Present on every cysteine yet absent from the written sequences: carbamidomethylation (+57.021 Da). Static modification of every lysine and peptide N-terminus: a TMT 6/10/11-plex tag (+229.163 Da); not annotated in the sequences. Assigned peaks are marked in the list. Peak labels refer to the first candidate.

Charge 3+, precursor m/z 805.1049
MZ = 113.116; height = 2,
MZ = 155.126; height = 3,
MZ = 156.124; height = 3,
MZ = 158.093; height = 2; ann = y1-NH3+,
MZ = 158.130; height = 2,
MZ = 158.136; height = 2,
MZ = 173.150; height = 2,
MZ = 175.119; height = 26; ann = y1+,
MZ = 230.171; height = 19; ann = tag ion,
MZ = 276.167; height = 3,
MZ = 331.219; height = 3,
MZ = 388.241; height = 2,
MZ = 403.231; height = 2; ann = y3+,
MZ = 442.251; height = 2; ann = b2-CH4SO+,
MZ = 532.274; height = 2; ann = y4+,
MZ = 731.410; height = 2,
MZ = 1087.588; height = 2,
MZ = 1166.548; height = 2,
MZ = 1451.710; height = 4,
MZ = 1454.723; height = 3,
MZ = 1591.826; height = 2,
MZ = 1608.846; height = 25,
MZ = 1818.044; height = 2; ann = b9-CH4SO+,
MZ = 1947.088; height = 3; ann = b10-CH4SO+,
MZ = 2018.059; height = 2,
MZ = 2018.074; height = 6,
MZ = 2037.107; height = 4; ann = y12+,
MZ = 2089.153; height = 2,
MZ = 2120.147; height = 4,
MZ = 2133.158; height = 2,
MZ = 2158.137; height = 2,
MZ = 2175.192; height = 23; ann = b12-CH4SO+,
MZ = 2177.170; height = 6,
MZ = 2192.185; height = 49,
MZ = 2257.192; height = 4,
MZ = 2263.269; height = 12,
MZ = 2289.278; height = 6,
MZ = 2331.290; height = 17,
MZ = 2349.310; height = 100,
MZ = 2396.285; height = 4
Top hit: M(+15.99)EQFQKEKEELDR
P(correct): 0.90
Molecular formula: C96[13C]12H176N23[15N]3O33S
Theoretical neutral mass: 2412.2927 Da
Explained intensity: 24%
Backbone bonds with an ion: 4 of 12
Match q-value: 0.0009
Protein: Hsp90 co-chaperone Cdc37 (CDC37, Q16543)
Residues: 40-52
Species: Homo sapiens
Residues the ladder does not order: E2-E9, L11-D12

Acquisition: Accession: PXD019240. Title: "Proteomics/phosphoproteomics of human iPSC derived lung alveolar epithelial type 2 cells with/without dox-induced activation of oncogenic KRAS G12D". Biological source: Homo sapiens. Recorded for this sample: strain: iPSC line with NKX2-1 GFP and SFTPC tdTomato reporters; material: iPSC-derived alveolar epithelial type 2 cells; genotype: doxycycline-inducible KRAS G12D in AAVS1; extract: whole proteome; tmt mix: doxycycline vs vehicle. The protease here was trypsin. Instrument | Q Exactive HF-X. Where isotope peaks gave a fragment's charge, it was converted to its singly charged m/z.